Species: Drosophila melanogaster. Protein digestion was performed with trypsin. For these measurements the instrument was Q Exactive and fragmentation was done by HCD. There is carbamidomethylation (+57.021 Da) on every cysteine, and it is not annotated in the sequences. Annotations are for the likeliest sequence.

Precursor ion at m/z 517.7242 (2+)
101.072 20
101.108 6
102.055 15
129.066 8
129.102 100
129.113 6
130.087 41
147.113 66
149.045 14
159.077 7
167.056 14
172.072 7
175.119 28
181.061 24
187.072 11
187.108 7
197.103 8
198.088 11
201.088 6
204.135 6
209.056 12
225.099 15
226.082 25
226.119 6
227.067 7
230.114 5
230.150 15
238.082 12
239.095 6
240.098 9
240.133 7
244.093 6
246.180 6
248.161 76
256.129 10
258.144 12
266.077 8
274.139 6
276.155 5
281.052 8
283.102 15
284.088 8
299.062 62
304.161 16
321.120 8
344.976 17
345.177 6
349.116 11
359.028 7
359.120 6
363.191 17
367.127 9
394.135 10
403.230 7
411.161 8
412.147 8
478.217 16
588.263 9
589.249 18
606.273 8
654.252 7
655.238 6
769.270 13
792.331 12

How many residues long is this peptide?
It contains 9 residues.

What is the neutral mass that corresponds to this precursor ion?
A neutral mass of 1033.434 Da follows from (m/z − 1.00728) × 2.

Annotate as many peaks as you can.
y1 +K	147.113
y2 +T	248.161
y3 +D	363.191
y4 +D	478.217
y5 +Q	606.273
y7 +GE	792.331
y1-H2O	129.102
y1-NH3	130.087
y2-H2O	230.150
y3-H2O	345.177
y5-H2O	588.263
y5-NH3	589.249
b2-H2O	225.099
b2-NH3	226.082
b3-NH3	283.102
b4-H2O	411.161
b4-NH3	412.147
b6-H2O	654.252
b6-NH3	655.238
b7-H2O	769.270
a1	101.072
internal GE-CO	159.077
internal NG	172.072
internal GE	187.072
internal QD	244.093
internal QDD	359.120
immonium K	101.108
immonium E	102.055

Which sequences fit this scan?
QNGEQDDTK
Posterior probability: 99%

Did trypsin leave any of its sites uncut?
There are none.

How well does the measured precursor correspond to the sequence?
Calculated m/z 517.7229 implies an error of +2.5 ppm.

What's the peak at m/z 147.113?
m/z 147.113 is labelled y1, which refers to the last residue (K), charge 1+.